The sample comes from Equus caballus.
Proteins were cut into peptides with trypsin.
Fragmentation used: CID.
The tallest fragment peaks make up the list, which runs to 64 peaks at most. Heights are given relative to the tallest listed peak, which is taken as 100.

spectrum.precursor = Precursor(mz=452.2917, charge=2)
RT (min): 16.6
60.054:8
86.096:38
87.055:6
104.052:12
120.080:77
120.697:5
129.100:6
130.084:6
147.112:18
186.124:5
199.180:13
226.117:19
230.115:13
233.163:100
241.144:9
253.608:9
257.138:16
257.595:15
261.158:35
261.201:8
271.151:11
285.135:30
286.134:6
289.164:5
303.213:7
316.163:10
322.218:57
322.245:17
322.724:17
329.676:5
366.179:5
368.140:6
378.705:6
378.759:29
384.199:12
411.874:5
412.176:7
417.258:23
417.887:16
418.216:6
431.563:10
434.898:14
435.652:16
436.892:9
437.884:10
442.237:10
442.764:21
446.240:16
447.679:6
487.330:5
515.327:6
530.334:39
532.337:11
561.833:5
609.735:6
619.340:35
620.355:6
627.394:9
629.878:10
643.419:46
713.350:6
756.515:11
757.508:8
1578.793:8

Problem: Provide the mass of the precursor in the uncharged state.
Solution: Neutral mass: 902.569 Da; formula: (m/z − 1.00728) × 2.

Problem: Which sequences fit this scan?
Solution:
1. FLLINRK 0.99

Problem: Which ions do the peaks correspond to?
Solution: 86.10 -> imm L/I | 87.06 -> imm N | 120.08 -> imm F | 130.08 -> y1-NH3 | 147.11 -> y1 | 233.16 -> a2 | 261.16 -> b2 | 271.15 -> int. NR | 303.21 -> y2 | 322.22 -> y5++ | 378.76 -> y6++ | 417.26 -> y3 | 487.33 -> b4 | 530.33 -> y4 | 643.42 -> y5 | 756.52 -> y6

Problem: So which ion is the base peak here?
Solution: What appears at m/z 233.163 is a2, namely the first 2 residues (FL), charge 1+, minus CO.

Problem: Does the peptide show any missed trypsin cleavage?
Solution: No cut occurred after R6, so the count is 1.